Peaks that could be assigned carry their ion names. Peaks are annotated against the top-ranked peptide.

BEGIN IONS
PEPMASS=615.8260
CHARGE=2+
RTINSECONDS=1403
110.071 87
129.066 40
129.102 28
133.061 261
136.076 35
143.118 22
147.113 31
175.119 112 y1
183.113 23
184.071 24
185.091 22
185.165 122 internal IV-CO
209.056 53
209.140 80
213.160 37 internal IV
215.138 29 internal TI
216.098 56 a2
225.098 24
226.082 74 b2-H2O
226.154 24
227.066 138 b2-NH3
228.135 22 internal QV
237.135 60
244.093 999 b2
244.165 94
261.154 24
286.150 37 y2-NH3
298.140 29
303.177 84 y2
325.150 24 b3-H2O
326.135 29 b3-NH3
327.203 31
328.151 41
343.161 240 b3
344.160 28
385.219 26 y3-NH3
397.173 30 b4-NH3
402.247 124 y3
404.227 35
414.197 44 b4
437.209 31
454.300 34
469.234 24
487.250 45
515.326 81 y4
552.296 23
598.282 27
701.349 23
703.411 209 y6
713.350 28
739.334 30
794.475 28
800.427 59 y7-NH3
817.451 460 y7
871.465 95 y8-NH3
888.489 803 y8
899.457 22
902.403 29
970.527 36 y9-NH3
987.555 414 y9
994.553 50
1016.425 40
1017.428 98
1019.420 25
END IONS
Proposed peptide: DQVANSTIVQR 99%
PTMs: none
Elemental formula: C50H87N17O19
Calculated mass: 1229.6364 Da
Precursor error: +0.8 ppm
Precursor neutral mass: 1229.637 Da
Order taken from the database: D1-Q2, S6-T7

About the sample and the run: Sample details: run type: standard. Fragmentation | HCD. Origin: chemical peptide synthesis.